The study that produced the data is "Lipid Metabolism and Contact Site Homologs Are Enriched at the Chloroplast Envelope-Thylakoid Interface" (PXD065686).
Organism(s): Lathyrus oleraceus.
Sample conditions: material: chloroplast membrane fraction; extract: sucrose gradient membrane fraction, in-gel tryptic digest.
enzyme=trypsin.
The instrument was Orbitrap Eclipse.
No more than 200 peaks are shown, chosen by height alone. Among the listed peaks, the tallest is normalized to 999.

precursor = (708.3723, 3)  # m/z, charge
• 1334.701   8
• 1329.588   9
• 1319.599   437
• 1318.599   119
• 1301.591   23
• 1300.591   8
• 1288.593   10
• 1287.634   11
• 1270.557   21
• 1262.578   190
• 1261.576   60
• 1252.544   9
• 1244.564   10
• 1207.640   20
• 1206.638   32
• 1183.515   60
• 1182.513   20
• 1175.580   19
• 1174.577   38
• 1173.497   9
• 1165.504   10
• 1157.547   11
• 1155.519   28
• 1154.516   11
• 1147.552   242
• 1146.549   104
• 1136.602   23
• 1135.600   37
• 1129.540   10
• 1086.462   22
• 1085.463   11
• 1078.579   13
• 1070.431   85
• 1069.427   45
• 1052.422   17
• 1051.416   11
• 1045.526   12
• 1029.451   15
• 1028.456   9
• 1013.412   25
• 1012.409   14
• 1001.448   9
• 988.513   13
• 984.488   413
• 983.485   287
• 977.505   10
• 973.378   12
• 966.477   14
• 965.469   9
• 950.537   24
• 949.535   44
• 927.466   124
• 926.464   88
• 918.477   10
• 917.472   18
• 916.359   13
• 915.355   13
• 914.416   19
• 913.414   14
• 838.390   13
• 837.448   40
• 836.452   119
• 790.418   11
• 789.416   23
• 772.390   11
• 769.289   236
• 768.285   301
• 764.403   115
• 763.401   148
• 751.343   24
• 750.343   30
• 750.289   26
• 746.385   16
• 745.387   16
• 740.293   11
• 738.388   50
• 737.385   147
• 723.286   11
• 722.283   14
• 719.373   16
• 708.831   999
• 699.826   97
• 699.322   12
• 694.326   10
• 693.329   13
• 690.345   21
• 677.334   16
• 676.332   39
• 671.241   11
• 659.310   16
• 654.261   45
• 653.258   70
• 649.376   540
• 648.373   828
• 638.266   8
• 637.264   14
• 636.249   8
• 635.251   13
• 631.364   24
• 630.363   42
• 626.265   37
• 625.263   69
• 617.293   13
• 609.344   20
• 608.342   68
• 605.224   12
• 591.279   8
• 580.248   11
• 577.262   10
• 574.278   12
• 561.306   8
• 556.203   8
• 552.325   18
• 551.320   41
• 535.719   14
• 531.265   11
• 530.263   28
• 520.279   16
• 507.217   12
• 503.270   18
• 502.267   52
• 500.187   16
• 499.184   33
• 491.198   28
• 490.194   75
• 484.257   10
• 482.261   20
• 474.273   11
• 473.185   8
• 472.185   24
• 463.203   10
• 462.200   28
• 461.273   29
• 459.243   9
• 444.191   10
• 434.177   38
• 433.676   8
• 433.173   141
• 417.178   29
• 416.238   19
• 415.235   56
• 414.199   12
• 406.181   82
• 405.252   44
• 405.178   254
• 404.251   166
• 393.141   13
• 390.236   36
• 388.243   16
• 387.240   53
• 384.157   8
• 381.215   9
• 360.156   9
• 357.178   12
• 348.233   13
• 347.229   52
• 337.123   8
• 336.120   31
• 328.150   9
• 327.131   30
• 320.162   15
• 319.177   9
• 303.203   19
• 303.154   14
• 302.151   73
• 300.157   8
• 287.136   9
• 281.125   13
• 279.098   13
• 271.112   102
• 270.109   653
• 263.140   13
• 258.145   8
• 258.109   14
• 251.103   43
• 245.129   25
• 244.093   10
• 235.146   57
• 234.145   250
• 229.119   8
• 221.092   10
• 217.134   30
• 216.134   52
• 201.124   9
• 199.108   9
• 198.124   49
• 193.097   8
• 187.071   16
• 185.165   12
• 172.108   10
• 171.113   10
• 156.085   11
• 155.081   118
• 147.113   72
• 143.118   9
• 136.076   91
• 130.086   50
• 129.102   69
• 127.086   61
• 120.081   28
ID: VYGLNEIQAGELVEFASGVK
Confidence: 0.90
Residues the ladder does not order: V1-Y2, L4-E6, G18-V19
Annotation: imm(F) at 120.081 | y1-H2O at 129.102 | y1-NH3 at 130.086 | imm(Y) at 136.076 | y1 at 147.113 | b2-H2O at 245.129 | b2 at 263.140 | b3-H2O at 302.151 | b3-H2O iso1 at 303.154 | y3 at 303.203 | b3 at 320.162 | y4 at 390.236 | b4-H2O at 415.235 | b4-H2O iso1 at 416.238 | y5 at 461.273 | b5-NH3 at 530.263 | b5-NH3 iso1 at 531.265 | y6 at 608.342 | y6 iso1 at 609.344 | b6-NH3 at 659.310 | b6 at 676.332 | b6 iso1 at 677.334 | y7-H2O at 719.373 | y7 at 737.385 | y7 iso1 at 738.388 | b7-NH3 at 772.390 | b7 at 789.416 | b7 iso1 at 790.418 | y8 at 836.452 | b8 at 917.472 | b8 iso1 at 918.477 | y9 at 949.535 | y9 iso1 at 950.537 | b9 at 988.513 | b10 at 1045.526 | y10 at 1078.579 | y11 at 1135.600 | y11 iso1 at 1136.602 | b11-NH3 at 1157.547 | b11 at 1174.577 | b11 iso1 at 1175.580 | y12 at 1206.638 | y12 iso1 at 1207.640 | y13 at 1334.701